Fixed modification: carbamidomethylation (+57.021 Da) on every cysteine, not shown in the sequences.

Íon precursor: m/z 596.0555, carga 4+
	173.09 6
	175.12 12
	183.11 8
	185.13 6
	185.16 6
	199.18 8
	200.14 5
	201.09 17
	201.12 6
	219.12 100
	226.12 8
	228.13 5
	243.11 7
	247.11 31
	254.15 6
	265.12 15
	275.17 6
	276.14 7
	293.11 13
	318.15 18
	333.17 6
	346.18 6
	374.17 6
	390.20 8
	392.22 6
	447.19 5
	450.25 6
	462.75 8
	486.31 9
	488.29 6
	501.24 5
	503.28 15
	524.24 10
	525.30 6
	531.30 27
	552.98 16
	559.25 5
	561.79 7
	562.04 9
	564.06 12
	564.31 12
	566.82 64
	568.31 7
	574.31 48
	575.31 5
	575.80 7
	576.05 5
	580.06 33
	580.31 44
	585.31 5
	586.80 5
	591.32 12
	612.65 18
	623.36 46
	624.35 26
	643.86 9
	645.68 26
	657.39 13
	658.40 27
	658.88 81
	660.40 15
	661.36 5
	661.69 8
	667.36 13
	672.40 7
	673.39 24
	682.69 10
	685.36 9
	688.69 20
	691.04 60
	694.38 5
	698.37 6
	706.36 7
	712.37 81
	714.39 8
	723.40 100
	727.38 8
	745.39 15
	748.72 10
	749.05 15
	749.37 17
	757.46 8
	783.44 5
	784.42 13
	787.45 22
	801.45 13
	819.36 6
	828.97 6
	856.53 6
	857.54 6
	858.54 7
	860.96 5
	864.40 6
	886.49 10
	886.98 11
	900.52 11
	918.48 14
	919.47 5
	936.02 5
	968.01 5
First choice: M[Oxidation]VAEVDM[Oxidation]KEALASGQFRPLTR
How sure: confident, 99%
Other contenders: nothing close
PTMs: oxidation on M1 and oxidation on M7 | Formula: C101H169N29O33S2 | Monoisotopic mass: 2380.1879 Da | Precursor mass error: +2.1 ppm | Matched intensity: 57% | Cleavages seen: 14 of 20 | Source protein: Elongation factor 3A (YEF3, P16521) | Protein positions: 852-872 | Measured neutral mass: 2380.193 Da | Residues the ladder does not order: S13-R17, P18-T20
Fragment ions: int(AE-CO) (173.09); y1 (175.12); b2-CH4SO (183.11); int(AL) (185.13); int(AE) (201.09); a2 (219.12); b2 (247.11); b3-CH4SO (254.15); int(M[Oxidation]K) (276.14); b3 (318.15); b4 (447.19); y4 (486.31); y14(3+) (525.30); y9(2+) (531.30); y10(2+) (566.82); y15(3+) (574.31); p-CH4SO(4+) (580.06); p-CH4SO(4+) isotope (580.31); y16(3+) (612.65); y11(2+) (623.36); y17(3+) (645.68); y12(2+) (658.88); y18(3+) (688.69); y19(3+) (712.37); y13-H2O(2+) (714.39); y13(2+) (723.40); y20(3+) (745.39); y14(2+) (787.45); y15-CH4SO(2+) (828.97); y15(2+) (860.96); y16(2+) (918.48); y17-CH4SO(2+) (936.02); y17(2+) (968.01)

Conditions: The biological material was derived from Saccharomyces cerevisiae. The study asks how nucleocytoplasmic shuttling of the yeast mRNA decay factor Xrn1, imported by the karyopherin Kap120 through two nuclear localization sequences, controls mRNA synthesis and decay. Proteomics runs profile the interactome of FLAG-tagged Xrn1 purified from yeast. Sample details: treatment: anti-FLAG pull-down (bait Xrn1-FLAG); extract: SDS-PAGE in-gel tryptic digest. The protease here was trypsin. The instrument was Q Exactive, and the fragmentation method was HCD.